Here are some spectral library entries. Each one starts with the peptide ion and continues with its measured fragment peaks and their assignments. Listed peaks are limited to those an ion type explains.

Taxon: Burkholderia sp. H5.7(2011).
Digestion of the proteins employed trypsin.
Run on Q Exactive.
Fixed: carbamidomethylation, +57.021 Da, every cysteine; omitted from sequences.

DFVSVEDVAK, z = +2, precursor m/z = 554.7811
    mass=84.045;height=8 imm E-18
    mass=84.081;height=8 imm K-17
    mass=88.040;height=2 a1
    mass=102.055;height=8 imm E
    mass=120.081;height=24 imm F
    mass=129.102;height=16 y1-18
    mass=130.086;height=2 y1-17
    mass=147.113;height=7 y1
    mass=159.113;height=4 int(VS-28)
    mass=169.097;height=3 int(VS-18)
    mass=187.108;height=8 int(VS)
    mass=201.123;height=6 y2-17
    mass=218.150;height=9 y2
    mass=235.107;height=100 a2
    mass=263.103;height=49 b2
    mass=317.220;height=8 y3
    mass=344.145;height=6 int(VED)
    mass=362.171;height=4 b3
    mass=431.178;height=13 int(SVED)
    mass=432.246;height=8 y4
    mass=561.285;height=11 y5
    mass=660.358;height=13 y6
    mass=747.388;height=55 y7
    mass=846.458;height=28 y8
Confidence: 0.99

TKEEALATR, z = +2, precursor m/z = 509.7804
    mass=74.061;height=3 a1
    mass=84.045;height=12 imm E-18
    mass=84.081;height=24 imm K-17
    mass=86.097;height=13 imm L/I
    mass=101.108;height=2 imm K
    mass=102.055;height=2 imm E
    mass=175.120;height=10 y1
    mass=212.140;height=8 b2-18
    mass=213.124;height=3 b2-17
    mass=230.150;height=20 b2
    mass=341.181;height=3 b3-18
    mass=347.203;height=6 y3
    mass=359.194;height=8 b3
    mass=450.741;height=2 y8-17^2+
    mass=459.256;height=14 y8^2+
    mass=460.289;height=9 y4
    mass=500.779;height=3 precursor-18^2+
    mass=501.263;height=3 precursor-17^2+
    mass=531.326;height=18 y5
    mass=660.369;height=31 y6
    mass=771.399;height=7 y7-18
    mass=789.411;height=100 y7
Confidence: 0.99

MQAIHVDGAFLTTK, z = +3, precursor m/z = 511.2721
    mass=110.072;height=100 imm H
    mass=120.081;height=88 imm F
    mass=129.103;height=56 y1-18
    mass=130.087;height=30 y1-17
    mass=147.113;height=45 y1
    mass=187.144;height=27 int(LT-28)
    mass=197.129;height=19 int(LT-18)
    mass=200.104;height=15 int(QA)
    mass=209.140;height=23 int(HV-28)
    mass=215.139;height=18 int(LT)
    mass=230.150;height=14 y2-18
    mass=237.135;height=23 int(HV)
    mass=243.080;height=20 b2-17
    mass=248.161;height=41 y2
    mass=251.151;height=14 int(IH)
    mass=260.106;height=28 b2
    mass=322.188;height=49 int(AIH)
    mass=331.141;height=15 b3
    mass=349.208;height=50 y3
    mass=462.295;height=21 y4
    mass=544.791;height=90 y10^2+
    mass=609.365;height=15 y5
    mass=636.853;height=22 y12^2+
    mass=691.876;height=22 y13-18^2+
    mass=692.371;height=51 y13-17^2+
    mass=737.419;height=42 y7
    mass=852.447;height=97 y8
    mass=951.515;height=63 y9
    mass=1088.573;height=26 y10
Confidence: 0.99